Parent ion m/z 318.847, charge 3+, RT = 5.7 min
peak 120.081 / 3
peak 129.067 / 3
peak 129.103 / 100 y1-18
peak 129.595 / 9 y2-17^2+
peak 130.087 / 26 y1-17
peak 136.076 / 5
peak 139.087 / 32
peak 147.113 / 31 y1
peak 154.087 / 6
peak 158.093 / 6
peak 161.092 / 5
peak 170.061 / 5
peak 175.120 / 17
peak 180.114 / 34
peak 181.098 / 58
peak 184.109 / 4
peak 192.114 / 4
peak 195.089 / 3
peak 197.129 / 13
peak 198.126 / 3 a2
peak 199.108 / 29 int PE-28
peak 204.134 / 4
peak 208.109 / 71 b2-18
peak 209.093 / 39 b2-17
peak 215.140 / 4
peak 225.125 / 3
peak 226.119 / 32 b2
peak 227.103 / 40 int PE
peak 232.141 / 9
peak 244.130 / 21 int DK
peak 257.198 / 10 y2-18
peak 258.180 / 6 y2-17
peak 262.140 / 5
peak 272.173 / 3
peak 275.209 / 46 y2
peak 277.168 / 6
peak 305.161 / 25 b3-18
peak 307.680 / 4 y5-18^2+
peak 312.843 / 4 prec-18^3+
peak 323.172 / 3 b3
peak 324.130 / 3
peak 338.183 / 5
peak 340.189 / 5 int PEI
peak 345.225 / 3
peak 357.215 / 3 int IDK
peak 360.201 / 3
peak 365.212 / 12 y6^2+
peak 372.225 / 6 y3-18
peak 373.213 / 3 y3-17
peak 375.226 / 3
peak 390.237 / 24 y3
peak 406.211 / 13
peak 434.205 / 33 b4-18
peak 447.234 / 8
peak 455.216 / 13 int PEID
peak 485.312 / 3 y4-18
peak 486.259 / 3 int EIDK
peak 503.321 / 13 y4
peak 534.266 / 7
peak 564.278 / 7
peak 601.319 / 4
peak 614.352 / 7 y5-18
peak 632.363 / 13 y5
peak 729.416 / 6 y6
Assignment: QPPEIDKK
Estimated confidence: very high, 99%
Competing matches: none
Modifications: none
Elemental formula: C42H71N11O14
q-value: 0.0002
Organism: Homo sapiens
Observed mass: 953.519 Da

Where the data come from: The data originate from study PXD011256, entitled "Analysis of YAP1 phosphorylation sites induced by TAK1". organism=Homo sapiens. Conditions of this sample: strain: HEK293T; material: cells; genotype: Flag-YAP with HA-TAK1 kinase-dead overexpression; extract: anti-Flag immunoprecipitate (YAP). Digestion protease: trypsin. Fragmentation by HCD; spectra measured on LTQ Orbitrap Elite.